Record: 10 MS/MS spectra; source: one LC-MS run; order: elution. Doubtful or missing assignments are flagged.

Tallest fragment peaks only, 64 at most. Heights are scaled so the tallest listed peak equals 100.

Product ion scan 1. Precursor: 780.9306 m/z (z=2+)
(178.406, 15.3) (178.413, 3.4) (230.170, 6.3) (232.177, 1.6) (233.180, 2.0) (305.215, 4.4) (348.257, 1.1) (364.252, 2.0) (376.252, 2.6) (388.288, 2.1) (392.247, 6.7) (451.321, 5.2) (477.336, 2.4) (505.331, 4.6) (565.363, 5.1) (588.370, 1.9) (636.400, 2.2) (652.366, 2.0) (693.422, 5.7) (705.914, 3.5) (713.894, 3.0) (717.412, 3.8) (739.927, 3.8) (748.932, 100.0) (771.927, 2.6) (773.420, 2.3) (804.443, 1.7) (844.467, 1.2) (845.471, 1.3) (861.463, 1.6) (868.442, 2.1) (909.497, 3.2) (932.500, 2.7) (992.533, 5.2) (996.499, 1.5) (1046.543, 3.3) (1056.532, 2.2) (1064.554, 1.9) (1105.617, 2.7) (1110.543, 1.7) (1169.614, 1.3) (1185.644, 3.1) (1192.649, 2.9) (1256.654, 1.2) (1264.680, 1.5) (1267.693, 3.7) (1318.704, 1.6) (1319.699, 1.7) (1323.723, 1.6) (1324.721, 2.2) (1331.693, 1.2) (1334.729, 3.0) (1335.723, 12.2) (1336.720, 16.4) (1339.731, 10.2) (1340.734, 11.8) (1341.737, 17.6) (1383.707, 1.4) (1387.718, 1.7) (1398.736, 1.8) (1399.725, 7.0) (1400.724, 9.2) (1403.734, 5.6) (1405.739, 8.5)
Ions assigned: 451.32 y1+ | 565.36 y2+ | 636.40 y3+ | 693.42 y4+ | 909.50 y6+ | 1056.53 y7+ | 1169.61 y8+ | 392.25 b1+ | 505.33 b2+ | 652.37 b3+ | 868.44 b5+ | 996.50 b7+ | 1110.54 b8+ | 992.53 y7-CH4SO+ | 1105.62 y8-CH4SO+ | 588.37 b3-CH4SO+ | 717.41 b4-CH4SO+ | 804.44 b5-CH4SO+ | 861.46 b6-CH4SO+ | 932.50 b7-CH4SO+ | 1046.54 b8-CH4SO+ | 364.25 a1+ | 477.34 a2+ | 748.93 parent-CH4SO++ | 771.93 parent-H2O++ | 305.22 intact tag
Rank 1: [+304.2071]-SLM[+15.9949]ESGANK[+304.2071], strong, 90%
Precursor error: -0.5 ppm
Share of listed intensity explained: 50%
Bonds covered: 7 of 8

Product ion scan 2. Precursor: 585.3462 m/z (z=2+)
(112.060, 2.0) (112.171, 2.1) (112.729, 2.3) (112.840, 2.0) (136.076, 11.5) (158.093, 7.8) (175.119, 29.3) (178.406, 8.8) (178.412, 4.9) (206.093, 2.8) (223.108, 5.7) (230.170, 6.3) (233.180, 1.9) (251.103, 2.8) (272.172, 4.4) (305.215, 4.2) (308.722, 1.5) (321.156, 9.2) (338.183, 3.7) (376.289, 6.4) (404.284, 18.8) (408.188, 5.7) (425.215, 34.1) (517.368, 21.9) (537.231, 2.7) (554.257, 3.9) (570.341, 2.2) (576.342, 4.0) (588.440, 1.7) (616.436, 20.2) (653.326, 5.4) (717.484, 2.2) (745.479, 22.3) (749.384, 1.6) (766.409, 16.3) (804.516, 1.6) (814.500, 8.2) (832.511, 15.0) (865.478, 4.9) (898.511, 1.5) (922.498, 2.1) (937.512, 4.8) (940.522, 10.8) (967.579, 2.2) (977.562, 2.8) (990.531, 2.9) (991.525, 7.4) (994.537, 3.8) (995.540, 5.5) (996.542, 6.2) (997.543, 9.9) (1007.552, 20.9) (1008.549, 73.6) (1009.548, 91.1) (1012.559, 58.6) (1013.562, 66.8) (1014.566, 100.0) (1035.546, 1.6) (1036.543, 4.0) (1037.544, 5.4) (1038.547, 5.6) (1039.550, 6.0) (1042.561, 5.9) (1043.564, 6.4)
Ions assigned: 175.12 y1+ | 338.18 y2+ | 425.22 y3+ | 554.26 y4+ | 653.33 y5+ | 766.41 y6+ | 404.28 b1+ | 517.37 b2+ | 616.44 b3+ | 745.48 b4+ | 832.51 b5+ | 158.09 y1-NH3+ | 321.16 y2-NH3+ | 408.19 y3-NH3+ | 537.23 y4-NH3+ | 749.38 y6-NH3+ | 814.50 b5-H2O+ | 977.56 b6-H2O+ | 376.29 a1+ | 588.44 a3+ | 717.48 a4+ | 804.52 a5+ | 576.34 parent-H2O++ | 136.08 imm. Y | 305.22 intact tag
Rank 1: [+304.2071]-VLVESYR, very strong, 99%
Precursor error: +0.2 ppm
Share of listed intensity explained: 32%
Bonds covered: 6 of 6

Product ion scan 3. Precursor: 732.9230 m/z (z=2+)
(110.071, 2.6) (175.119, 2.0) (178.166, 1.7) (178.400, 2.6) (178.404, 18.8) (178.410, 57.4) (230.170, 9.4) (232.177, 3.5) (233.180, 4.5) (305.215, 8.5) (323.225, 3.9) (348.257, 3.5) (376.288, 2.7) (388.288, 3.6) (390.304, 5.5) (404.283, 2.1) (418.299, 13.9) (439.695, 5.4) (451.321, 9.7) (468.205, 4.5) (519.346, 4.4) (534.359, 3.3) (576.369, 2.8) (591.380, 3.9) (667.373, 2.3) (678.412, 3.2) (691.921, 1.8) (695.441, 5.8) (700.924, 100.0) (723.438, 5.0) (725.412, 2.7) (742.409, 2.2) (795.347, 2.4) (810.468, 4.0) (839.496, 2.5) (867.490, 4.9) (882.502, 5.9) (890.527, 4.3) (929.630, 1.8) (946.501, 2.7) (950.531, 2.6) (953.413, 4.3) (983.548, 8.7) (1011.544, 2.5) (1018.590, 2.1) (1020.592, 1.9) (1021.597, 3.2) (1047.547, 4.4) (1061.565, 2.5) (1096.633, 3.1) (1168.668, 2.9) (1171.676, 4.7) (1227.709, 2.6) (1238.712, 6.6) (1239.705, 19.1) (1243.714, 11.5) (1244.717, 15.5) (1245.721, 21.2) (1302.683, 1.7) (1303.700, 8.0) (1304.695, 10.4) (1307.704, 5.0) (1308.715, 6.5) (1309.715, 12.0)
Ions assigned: 451.32 y1+ | 742.41 y4+ | 946.50 y6+ | 1047.55 y7+ | 418.30 b1+ | 519.35 b2+ | 576.37 b3+ | 723.44 b4+ | 810.47 b5+ | 867.49 b6+ | 534.36 y2-CH4SO+ | 591.38 y3-CH4SO+ | 678.41 y4-CH4SO+ | 882.50 y6-CH4SO+ | 983.55 y7-CH4SO+ | 950.53 b7-CH4SO+ | 390.30 a1+ | 695.44 a4+ | 839.50 a6+ | 700.92 parent-CH4SO++ | 305.22 intact tag
Rank 1: [+304.2071]-LTGFSGM[+15.9949]K[+304.2071], strong, 90%
Precursor error: +0.8 ppm
Share of listed intensity explained: 41%
Bonds covered: 7 of 7

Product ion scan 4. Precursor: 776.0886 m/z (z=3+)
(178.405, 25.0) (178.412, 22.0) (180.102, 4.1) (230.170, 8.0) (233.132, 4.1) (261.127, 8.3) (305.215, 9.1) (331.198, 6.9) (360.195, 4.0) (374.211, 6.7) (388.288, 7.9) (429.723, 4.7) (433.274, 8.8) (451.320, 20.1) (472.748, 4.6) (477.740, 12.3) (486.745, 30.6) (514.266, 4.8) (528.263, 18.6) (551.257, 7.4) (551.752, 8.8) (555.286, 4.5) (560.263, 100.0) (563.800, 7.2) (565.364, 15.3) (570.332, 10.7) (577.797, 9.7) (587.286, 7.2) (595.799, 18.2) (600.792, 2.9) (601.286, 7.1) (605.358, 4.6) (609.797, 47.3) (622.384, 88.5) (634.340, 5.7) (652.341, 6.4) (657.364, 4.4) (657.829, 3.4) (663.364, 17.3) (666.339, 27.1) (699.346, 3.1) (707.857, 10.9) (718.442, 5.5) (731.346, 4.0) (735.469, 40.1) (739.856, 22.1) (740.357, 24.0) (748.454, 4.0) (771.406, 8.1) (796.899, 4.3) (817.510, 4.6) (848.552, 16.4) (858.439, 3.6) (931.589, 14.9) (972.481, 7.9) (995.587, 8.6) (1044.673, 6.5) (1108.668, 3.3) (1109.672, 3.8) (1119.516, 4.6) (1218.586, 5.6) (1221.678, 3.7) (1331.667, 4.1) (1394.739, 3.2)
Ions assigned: 451.32 y1+ | 565.36 y2+ | 622.38 y3+ | 735.47 y4+ | 848.55 y5+ | 995.59 y6+ | 1108.67 y7+ | 433.27 b1+ | 570.33 b2+ | 657.36 b3+ | 771.41 b4+ | 858.44 b5+ | 429.72 b5++ | 972.48 b6+ | 486.75 b6++ | 1119.52 b7+ | 560.26 b7++ | 1218.59 b8+ | 609.80 b8++ | 1331.67 b9+ | 666.34 b9++ | 739.86 b10++ | 605.36 y3-NH3+ | 718.44 y4-NH3+ | 931.59 y6-CH4SO+ | 1044.67 y7-CH4SO+ | 477.74 b6-H2O++ | 551.26 b7-H2O++ | 551.75 b7-NH3++ | 600.79 b8-H2O++ | 601.29 b8-NH3++ | 657.83 b9-NH3++ | 731.35 b10-NH3++ | 233.13 IM[+15.9949]-CO internal | 261.13 IM[+15.9949] internal | 360.20 M[+15.9949]VI internal | 374.21 IM[+15.9949]L internal | 305.22 intact tag | 740.36 b10++ isotope | 1109.67 y7+ isotope
Rank 1: [+304.2071]-QHSNSNM[+15.9949]VIM[+15.9949]LIGNK[+304.2071], very strong, 99%
Precursor error: +0.4 ppm
Share of listed intensity explained: 75%
Bonds covered: 14 of 14

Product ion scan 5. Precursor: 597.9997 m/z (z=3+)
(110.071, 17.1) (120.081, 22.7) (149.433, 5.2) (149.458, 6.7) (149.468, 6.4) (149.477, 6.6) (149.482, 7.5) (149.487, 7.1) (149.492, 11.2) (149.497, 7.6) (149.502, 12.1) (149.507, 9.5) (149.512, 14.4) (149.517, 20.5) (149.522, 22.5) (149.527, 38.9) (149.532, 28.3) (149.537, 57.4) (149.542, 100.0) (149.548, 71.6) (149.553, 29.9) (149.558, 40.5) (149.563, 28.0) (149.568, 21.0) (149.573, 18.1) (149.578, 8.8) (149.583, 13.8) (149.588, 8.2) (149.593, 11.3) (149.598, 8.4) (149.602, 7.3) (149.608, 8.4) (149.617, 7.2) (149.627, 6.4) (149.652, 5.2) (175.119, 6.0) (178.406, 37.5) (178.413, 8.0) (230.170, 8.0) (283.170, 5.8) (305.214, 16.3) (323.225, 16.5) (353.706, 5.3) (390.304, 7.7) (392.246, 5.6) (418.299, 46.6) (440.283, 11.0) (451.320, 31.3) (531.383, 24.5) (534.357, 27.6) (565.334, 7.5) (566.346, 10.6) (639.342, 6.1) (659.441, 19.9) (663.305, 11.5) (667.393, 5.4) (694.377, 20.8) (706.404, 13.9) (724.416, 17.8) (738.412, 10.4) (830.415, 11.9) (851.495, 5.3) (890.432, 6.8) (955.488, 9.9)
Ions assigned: 451.32 y1+ | 566.35 y2+ | 667.39 y3+ | 724.42 y4+ | 418.30 b1+ | 565.33 b2+ | 694.38 b3+ | 955.49 b5+ | 706.40 y4-H2O+ | 353.71 y4-H2O++ | 390.30 a1+ | 120.08 imm. F | 305.21 intact tag
Rank 1: [+304.2071]-LM[+15.9949]EFNLGTDK[+304.2071], very strong, 99%
Precursor error: +2.2 ppm
Share of listed intensity explained: 19%
Bonds covered: 8 of 9

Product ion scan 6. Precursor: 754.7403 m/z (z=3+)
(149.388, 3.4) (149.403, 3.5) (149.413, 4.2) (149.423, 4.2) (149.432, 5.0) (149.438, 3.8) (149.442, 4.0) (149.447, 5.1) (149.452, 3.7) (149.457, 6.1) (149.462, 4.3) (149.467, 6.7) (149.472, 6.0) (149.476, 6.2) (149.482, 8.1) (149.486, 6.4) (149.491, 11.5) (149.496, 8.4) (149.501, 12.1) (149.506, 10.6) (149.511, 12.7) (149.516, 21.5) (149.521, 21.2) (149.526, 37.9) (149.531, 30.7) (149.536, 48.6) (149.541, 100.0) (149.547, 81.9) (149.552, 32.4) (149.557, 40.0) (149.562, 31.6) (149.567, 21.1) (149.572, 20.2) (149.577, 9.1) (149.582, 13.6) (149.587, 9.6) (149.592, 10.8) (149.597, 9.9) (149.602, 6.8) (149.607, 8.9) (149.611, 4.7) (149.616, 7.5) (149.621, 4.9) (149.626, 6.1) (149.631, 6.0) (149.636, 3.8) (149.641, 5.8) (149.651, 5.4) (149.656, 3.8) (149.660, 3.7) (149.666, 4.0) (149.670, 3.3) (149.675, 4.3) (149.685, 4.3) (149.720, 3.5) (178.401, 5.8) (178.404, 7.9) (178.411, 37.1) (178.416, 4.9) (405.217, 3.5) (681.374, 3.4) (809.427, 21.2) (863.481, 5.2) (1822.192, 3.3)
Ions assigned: 809.43 y7+ | 405.22 y7++ | 681.37 b4+ | 863.48 b6-H2O+
Rank 1: [+304.2071]-STTSLSVSWSIPPPQQSR, weak, 60%; or something unlisted, weak, 40%

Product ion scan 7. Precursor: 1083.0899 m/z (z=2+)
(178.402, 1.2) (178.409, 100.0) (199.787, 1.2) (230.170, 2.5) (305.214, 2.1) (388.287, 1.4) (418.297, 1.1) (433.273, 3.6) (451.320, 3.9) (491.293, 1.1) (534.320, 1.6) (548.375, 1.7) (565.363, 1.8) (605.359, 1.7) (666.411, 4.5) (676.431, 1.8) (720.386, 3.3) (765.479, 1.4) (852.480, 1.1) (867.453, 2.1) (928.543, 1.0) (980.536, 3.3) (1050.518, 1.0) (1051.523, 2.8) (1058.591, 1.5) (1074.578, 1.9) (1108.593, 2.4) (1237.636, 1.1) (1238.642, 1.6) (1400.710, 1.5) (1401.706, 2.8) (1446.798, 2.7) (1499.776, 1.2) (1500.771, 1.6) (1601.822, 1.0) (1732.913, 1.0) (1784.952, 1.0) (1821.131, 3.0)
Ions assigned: 451.32 y1+ | 565.36 y2+ | 666.41 y3+ | 765.48 y4+ | 928.54 y5+ | 1732.91 y12+ | 433.27 b1+ | 534.32 b2+ | 605.36 b3+ | 720.39 b4+ | 867.45 b5+ | 980.54 b6+ | 1108.59 b7+ | 1237.64 b8+ | 1400.71 b9+ | 1499.78 b10+ | 1074.58 parent-NH3++ | 305.21 intact tag | 1238.64 b8+ isotope | 1500.77 b10+ isotope
Rank 1: [+304.2071]-QTADFLQEYVTNK[+304.2071], very strong, 99%
Precursor error: -0.4 ppm
Share of listed intensity explained: 25%
Bonds covered: 12 of 12

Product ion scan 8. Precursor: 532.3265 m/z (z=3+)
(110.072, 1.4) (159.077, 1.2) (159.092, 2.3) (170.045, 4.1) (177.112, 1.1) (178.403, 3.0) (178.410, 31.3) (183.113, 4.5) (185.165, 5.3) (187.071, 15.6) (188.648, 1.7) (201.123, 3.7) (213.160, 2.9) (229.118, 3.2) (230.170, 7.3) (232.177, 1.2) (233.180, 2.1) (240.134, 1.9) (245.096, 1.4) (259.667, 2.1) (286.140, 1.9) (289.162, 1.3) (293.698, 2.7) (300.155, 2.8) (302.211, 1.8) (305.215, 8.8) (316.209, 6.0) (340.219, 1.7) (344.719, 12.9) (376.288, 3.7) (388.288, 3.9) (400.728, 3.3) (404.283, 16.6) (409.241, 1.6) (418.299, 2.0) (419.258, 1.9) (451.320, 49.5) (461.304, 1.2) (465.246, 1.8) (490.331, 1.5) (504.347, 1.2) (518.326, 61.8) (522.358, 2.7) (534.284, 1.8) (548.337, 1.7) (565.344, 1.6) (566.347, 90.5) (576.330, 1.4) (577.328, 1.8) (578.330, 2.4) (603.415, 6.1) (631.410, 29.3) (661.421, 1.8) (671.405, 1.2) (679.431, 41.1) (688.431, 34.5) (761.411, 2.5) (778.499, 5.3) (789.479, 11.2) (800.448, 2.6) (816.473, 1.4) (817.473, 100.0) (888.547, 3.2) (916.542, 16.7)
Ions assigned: 451.32 y1+ | 566.35 y2+ | 679.43 y3+ | 340.22 y3++ | 778.50 y4+ | 404.28 b1+ | 518.33 b2+ | 631.41 b3+ | 688.43 b4+ | 817.47 b5+ | 916.54 b6+ | 548.34 y2-H2O+ | 661.42 y3-H2O+ | 671.41 b4-NH3+ | 800.45 b5-NH3+ | 376.29 a1+ | 490.33 a2+ | 603.42 a3+ | 789.48 a5+ | 888.55 a6+ | 159.08 GE-CO internal | 185.17 VL-CO internal | 187.07 GE internal | 201.12 EV-CO internal | 213.16 VL internal | 229.12 EV internal | 286.14 GEV internal | 300.16 IGE internal | 305.22 intact tag
Rank 1: [+304.2071]-VNIGEVLDK[+304.2071], very strong, 99%
Precursor error: -0.6 ppm
Share of listed intensity explained: 81%
Bonds covered: 8 of 8

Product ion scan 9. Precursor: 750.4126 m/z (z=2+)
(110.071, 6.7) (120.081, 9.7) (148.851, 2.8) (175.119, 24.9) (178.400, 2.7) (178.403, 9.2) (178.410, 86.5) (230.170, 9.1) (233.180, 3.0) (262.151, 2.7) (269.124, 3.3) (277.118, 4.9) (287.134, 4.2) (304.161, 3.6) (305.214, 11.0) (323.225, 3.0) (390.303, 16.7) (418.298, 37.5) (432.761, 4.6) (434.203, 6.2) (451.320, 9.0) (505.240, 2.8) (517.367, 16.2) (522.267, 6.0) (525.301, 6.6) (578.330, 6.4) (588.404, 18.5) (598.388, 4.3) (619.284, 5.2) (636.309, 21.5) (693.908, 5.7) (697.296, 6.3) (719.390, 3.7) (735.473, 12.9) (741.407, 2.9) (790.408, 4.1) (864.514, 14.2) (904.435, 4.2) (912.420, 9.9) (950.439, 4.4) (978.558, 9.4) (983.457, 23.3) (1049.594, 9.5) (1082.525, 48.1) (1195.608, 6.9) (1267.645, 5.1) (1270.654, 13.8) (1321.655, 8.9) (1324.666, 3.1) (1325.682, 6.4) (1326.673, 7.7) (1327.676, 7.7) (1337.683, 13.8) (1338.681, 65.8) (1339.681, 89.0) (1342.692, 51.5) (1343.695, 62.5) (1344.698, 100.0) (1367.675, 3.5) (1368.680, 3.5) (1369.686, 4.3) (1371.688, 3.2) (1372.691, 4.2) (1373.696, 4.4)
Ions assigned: 175.12 y1+ | 304.16 y2+ | 522.27 y4+ | 636.31 y5+ | 912.42 y7+ | 983.46 y8+ | 1082.53 y9+ | 418.30 b1+ | 517.37 b2+ | 588.40 b3+ | 735.47 b4+ | 864.51 b5+ | 978.56 b6+ | 1049.59 b7+ | 287.13 y2-NH3+ | 434.20 y3-NH3+ | 505.24 y4-NH3+ | 619.28 y5-NH3+ | 390.30 a1+ | 741.41 parent-H2O++ | 120.08 imm. F | 305.21 intact tag
Rank 1: [+304.2071]-IVAFENAFER, very strong, 99%
Precursor error: +0.1 ppm
Share of listed intensity explained: 32%
Bonds covered: 9 of 9

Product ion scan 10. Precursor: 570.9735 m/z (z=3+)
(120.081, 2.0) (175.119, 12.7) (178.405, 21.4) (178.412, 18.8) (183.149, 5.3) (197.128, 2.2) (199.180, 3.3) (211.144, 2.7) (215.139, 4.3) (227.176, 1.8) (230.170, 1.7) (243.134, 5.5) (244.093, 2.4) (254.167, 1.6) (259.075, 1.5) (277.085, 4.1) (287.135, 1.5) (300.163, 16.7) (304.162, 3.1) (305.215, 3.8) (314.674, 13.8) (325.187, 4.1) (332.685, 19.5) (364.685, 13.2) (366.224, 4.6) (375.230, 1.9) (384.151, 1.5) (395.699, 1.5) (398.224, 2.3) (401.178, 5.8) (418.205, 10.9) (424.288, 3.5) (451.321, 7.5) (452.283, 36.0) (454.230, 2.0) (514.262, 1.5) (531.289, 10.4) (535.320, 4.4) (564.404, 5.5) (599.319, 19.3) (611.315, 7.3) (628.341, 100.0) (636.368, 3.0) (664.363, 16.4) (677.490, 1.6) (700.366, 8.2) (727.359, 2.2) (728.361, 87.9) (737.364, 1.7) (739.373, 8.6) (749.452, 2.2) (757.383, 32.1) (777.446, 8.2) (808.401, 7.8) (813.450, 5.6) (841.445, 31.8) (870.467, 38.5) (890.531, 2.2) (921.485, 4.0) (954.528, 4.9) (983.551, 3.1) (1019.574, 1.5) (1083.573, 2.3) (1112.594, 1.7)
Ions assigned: 175.12 y1+ | 304.16 y2+ | 418.21 y3+ | 531.29 y4+ | 628.34 y5+ | 314.67 y5++ | 757.38 y6+ | 870.47 y7+ | 983.55 y8+ | 1112.59 y9+ | 452.28 b1+ | 599.32 b2+ | 728.36 b3+ | 841.45 b4+ | 954.53 b5+ | 1083.57 b6+ | 287.14 y2-NH3+ | 401.18 y3-NH3+ | 514.26 y4-NH3+ | 611.32 y5-NH3+ | 739.37 y6-H2O+ | 535.32 b2-CH4SO+ | 664.36 b3-CH4SO+ | 777.45 b4-CH4SO+ | 890.53 b5-CH4SO+ | 1019.57 b6-CH4SO+ | 424.29 a1+ | 700.37 a3+ | 813.45 a4+ | 183.15 PL-CO internal | 199.18 LL-CO internal | 211.14 PL internal | 215.14 EL-CO internal | 227.18 LL internal | 243.13 EL internal | 244.09 NE internal | 259.08 M[+15.9949]E-H2O internal | 277.09 M[+15.9949]E internal | 325.19 PLN internal | 454.23 EPLN internal | 120.08 imm. F | 305.22 intact tag
Rank 1: [+304.2071]-FM[+15.9949]ELLEPLNER, very strong, 99%
Precursor error: +0.2 ppm
Share of listed intensity explained: 79%
Bonds covered: 10 of 10

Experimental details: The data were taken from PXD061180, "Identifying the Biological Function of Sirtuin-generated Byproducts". The sample was prepared from Homo sapiens. The sample: strain: HCT116; material: cell lysate; extract: soluble fraction after 48-58 °C heat gradient; multiplexed treatments: water control, O-acetyl-ADP-ribose, ADP-ribose, nicotinamide, NAD, AMP (1 mM each). Digestion protease: trypsin. MS/MS on Orbitrap Fusion Lumos, fragmentation by HCD.